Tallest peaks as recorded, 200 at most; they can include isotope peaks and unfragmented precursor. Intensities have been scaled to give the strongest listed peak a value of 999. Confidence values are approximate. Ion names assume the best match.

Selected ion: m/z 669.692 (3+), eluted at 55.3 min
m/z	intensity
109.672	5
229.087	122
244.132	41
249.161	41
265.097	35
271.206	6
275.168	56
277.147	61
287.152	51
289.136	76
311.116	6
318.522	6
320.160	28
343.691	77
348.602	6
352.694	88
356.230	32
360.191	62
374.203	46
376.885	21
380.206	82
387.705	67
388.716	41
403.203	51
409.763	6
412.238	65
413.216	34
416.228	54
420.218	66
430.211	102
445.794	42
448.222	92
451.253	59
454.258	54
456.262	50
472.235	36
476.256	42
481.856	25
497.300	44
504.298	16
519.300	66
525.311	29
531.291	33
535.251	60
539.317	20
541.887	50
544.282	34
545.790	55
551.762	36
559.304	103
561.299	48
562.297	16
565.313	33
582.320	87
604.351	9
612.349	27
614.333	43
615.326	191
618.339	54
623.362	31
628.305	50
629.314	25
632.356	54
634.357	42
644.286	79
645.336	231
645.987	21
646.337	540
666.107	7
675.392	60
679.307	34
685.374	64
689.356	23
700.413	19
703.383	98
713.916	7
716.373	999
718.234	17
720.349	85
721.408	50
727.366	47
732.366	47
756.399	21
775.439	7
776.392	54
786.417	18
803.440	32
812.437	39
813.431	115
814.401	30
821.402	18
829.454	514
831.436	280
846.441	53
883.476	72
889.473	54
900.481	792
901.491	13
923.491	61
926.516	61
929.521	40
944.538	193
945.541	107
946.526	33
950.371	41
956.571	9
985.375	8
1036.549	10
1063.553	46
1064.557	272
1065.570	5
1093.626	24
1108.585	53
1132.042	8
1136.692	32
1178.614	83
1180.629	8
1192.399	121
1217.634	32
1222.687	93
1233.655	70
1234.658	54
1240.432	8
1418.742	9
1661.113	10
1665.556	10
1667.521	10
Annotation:
531.291  y4
645.336  y5
716.373  y6
829.454  y7
900.481  y8
1063.553  y9
1233.655  y11
448.222  b4
561.299  b5
703.383  b7
831.436  b9
944.538  b10
1178.614  b12
628.305  y5-NH3
812.437  y7-NH3
883.476  y8-NH3
430.211  b4-H2O
544.282  b5-NH3
614.333  b6-H2O
615.326  b6-NH3
685.374  b7-H2O
756.399  b8-H2O
813.431  b9-H2O
814.401  b9-NH3
926.516  b10-H2O
803.440  a9
320.160  VGY internal
413.216  LANN internal
562.297  b5 isotope
629.314  y5-NH3 isotope
901.491  y8 isotope
945.541  b10 isotope
1234.658  y11 isotope
What it could be:
1. QVGYLAAAGLYALANNIER, very strong
PTMs: none
Calculated monoisotopic mass: 2006.0585 Da
Share of listed intensity explained: 50%
Observed mass: 2006.054 Da

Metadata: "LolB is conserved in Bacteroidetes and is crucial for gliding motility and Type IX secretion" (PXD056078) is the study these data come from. Sample species: Flavobacterium johnsoniae. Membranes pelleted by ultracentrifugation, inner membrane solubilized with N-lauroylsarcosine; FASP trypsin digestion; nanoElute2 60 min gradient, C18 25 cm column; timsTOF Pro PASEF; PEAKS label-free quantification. Enzyme: trypsin. Run on timsTOF Pro.